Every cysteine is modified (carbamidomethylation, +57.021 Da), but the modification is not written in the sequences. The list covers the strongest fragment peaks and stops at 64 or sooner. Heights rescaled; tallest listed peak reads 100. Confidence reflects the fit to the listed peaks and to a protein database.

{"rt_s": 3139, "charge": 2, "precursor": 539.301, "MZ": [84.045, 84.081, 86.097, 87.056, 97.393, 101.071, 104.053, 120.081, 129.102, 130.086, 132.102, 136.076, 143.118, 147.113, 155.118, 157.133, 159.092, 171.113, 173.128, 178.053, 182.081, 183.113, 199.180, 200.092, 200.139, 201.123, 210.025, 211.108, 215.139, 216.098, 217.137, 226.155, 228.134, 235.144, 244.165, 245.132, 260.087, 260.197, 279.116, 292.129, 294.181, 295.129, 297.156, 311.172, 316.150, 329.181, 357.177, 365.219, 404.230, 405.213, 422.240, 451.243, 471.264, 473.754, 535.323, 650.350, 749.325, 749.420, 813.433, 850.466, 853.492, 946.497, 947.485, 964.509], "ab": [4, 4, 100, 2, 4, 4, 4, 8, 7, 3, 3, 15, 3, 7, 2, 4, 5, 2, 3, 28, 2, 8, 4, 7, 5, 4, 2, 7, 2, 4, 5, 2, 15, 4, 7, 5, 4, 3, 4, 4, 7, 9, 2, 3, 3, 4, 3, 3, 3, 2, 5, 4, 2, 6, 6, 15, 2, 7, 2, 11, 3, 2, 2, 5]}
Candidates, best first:
#1 INTVDIQFK, 99%
Molecular formula: C49H80N12O15 | Calculated monoisotopic mass: 1076.5866 Da | Intensity explained: 64% | Observed mass: 1076.587 Da | Residues the ladder does not order: none
Fragment annotation:
- 84.045: imm Q-NH3
- 84.081: imm K-NH3
- 86.097: imm L/I
- 87.056: imm N
- 101.071: imm Q
- 120.081: imm F
- 129.102: y1-H2O
- 130.086: y1-NH3
- 147.113: y1
- 173.128: int TV-CO
- 183.113: int TV-H2O
- 200.139: a2
- 201.123: int TV
- 211.108: b2-NH3
- 216.098: int NT
- 228.134: b2
- 294.181: y2
- 311.172: b3-H2O
- 316.150: int TVD
- 329.181: b3
- 357.177: int DIQ
- 404.230: y3-H2O
- 405.213: y3-NH3
- 422.240: y3
- 473.754: y8-H2O++
- 535.323: y4
- 650.350: y5
- 749.420: y6
- 850.466: y7
- 946.497: y8-H2O
- 947.485: y8-NH3
- 964.509: y8

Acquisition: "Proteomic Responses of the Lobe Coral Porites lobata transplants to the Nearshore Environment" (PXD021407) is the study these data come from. The specimen is from Porites lobata. Sample details: material: coral fragment; extract: host S9 post-mitochondrial protein fraction, tryptic digest. Enzyme: trypsin. Recorded with HCD fragmentation (instrument: Q Exactive).